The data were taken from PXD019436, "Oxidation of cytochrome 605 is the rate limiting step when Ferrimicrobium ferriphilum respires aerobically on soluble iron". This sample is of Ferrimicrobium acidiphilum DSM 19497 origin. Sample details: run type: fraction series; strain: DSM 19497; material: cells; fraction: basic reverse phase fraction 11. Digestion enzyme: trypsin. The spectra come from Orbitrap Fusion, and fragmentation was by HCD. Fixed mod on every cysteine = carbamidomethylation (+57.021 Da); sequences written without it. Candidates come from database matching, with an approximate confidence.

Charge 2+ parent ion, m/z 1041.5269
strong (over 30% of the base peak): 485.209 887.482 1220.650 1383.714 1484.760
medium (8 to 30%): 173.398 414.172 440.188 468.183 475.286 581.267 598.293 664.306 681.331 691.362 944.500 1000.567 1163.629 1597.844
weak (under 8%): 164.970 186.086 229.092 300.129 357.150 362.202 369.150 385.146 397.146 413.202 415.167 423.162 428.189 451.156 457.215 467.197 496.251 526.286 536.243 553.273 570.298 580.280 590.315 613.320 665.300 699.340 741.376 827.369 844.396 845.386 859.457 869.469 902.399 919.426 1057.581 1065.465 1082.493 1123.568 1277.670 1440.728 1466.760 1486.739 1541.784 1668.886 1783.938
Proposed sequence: no peptide assigned
Precursor neutral mass: 2081.039 Da